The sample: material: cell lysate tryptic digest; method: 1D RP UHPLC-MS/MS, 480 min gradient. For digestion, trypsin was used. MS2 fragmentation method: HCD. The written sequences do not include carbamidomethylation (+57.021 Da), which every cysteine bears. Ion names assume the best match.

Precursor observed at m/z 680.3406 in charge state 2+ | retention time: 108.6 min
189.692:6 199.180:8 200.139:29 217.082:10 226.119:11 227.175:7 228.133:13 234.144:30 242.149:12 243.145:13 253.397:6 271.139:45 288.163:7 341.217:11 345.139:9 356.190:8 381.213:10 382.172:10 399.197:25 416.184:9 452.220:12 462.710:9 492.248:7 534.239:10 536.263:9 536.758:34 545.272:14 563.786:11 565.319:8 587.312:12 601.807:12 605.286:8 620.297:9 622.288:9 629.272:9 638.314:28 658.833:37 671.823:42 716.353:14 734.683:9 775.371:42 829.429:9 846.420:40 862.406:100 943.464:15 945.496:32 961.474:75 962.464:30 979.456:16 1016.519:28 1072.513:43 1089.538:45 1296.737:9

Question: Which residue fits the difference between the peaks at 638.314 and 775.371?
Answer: Measured gap 137.057 versus residue mass 137.059: a match to histidine (H).

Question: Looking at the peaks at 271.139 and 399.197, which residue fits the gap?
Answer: The spacing of 128.058 matches glutamine (Q), whose residue mass is 128.059.

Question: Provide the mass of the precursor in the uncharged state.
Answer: Neutral mass = 2 × (m/z − 1.00728) = 1358.667 Da.

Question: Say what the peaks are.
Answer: 234.14 [y2 +SK] | 381.21 [y3 +F] | 638.31 [y5 +QE] | 775.37 [y6 +H] | 862.41 [y7 +S] | 961.47 [y8 +V] | 1089.54 [y9 +Q] | 545.27 [y9^2] | 601.81 [y10^2 +I] | 271.14 [b2 +[Carbamyl]-NI] | 399.20 [b3 +Q] | 979.46 [b8] | 492.25 [y4-18] | 620.30 [y5-18] | 943.46 [y8-18] | 1072.51 [y9-17] | 536.26 [y9-18^2] | 536.76 [y9-17^2] | 382.17 [b3-17] | 243.15 [a2] | 671.82 [prec-17^2] | 200.14 [internal-QV-28] | 228.13 [internal-QV] | 242.15 [internal-IQ] | 341.22 [internal-IQV]

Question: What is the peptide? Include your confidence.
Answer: [Carbamyl]-NIQVSHQEFSK - high

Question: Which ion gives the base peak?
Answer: m/z 862.406: y7, the last 7 residues (SHQEFSK), charge 1+.

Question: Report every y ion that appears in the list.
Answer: y2, y3, y5, y6, y7, y8, y9 and y10.

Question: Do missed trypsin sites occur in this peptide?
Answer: There are none.